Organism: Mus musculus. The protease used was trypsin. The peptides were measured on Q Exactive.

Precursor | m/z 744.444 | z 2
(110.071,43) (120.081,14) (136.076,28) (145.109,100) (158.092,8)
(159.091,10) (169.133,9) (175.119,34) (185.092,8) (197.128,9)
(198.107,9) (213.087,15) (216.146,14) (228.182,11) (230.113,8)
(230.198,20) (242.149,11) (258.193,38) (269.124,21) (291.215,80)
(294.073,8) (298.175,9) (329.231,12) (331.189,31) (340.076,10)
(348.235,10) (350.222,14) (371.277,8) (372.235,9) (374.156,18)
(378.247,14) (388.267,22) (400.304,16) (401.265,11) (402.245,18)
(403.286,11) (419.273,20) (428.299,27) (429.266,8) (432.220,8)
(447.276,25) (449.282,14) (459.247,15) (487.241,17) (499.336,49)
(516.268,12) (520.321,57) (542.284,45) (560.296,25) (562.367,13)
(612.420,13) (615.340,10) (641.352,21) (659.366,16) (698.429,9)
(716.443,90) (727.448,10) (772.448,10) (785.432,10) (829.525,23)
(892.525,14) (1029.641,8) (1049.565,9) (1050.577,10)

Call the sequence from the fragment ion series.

For the precursor at m/z 744.444 in charge state 2+, the neutral mass is 1486.873 Da.

y ions: C-terminus first, starting mass water plus a proton (19.018):
y1 291.215: +272.197 = K(+144.10)
y2 419.273: +128.058 = Q
y3 520.321: +101.048 = T
y5 716.443: +196.122 = maybe P + V; order not shown
y6 829.525: +113.082 = L/I
y8 1029.641: +200.116 = maybe L/I + S, or T + V; order not shown
End of the y ladder to MH+: 458.24 = maybe Q + W, after taking off the terminal +144.10; order not shown

b ions read from the N-terminal end; the starting point is a proton (1.007):
b1 331.189: +330.182 = W with the terminal +144.10
b2 459.247: +128.058 = Q
b3 560.296: +101.049 = T
b4 659.366: +99.070 = V
b5 772.448: +113.082 = L/I

Result: (+144.10)-WQTVL[gap 196.122]TQK(+144.10), incomplete where a mass is shown. Any L could be I.

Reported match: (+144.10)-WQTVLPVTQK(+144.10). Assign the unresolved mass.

Gap 196.122 -> PV (196.121)
Peptide mass: 1486.875 Da (calculated).

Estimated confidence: 99%
Explained peaks: 145.109: tag ion; 716.443: y5; 291.215: y1; 520.321: y3; 542.284: b3-H2O; 331.189: b1; 560.296: b3; 829.525: y6; 641.352: b4-H2O; 419.273: y2; 402.245: y2-NH3; 659.366: b4; 459.247: b2; 401.265: y2-H2O; 772.448: b5; 159.091: W immonium; 298.175: int PVT; 698.429: y5-H2O; 1029.641: y8